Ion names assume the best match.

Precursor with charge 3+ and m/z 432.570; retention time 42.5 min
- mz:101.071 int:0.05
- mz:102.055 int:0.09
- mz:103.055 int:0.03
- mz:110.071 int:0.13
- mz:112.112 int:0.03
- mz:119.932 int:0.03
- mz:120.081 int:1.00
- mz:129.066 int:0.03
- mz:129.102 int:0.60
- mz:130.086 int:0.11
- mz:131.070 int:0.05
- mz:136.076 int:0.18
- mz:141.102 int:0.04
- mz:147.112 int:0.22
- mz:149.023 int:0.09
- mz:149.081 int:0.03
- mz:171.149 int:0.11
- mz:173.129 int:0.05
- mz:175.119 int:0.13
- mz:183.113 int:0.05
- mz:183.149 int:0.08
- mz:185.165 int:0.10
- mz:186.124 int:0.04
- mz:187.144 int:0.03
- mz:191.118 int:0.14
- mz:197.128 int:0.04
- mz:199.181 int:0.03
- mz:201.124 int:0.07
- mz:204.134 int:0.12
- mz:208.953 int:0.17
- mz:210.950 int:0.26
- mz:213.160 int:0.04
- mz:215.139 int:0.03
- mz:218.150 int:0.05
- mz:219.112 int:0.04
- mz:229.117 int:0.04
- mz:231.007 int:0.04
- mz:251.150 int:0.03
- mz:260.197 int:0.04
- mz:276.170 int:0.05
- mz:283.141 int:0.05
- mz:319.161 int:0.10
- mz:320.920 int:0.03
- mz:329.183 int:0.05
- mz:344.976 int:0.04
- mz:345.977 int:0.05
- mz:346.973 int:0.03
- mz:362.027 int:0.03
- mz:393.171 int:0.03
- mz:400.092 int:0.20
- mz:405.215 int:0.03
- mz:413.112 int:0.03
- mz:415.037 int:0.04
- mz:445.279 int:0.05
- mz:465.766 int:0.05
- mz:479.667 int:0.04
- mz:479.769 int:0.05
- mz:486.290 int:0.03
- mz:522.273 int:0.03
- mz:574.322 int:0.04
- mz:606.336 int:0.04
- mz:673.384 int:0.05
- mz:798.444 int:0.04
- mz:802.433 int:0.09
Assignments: 147.112 y1 +K, 218.150 y2 +A, 445.279 y4 +VQ, 574.322 y5 +E, 673.384 y6 +V, 802.433 y7 +E, 465.766 y8++ +K, 219.112 b2 +FA, 129.102 y1-H2O, 130.086 y1-NH3, 201.124 y2-NH3, 329.183 y3-NH3, 191.118 a2, 405.215 internal FKE, 101.071 imm Q, 102.055 imm E, 120.081 imm F
Call: FAFKEVEVQAK (secure)
Calculated mass: 1294.6921 Da
Explained intensity: 48%
Bond coverage: 8 of 10
From protein: pre-rRNA 2'-O-ribose RNA methyltransferase FTSJ3 (FTSJ3, Q8IY81)
Observed mass: 1294.688 Da
Residues whose order the peaks leave open: F1-A2, V8-Q9

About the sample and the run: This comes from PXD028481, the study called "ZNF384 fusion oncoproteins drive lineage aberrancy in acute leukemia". Sampled organism(s): Homo sapiens. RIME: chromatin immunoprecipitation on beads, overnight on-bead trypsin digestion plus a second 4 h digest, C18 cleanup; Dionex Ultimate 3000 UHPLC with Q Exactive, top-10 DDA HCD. Protease used: trypsin. Spectra were recorded on Q Exactive using HCD fragmentation.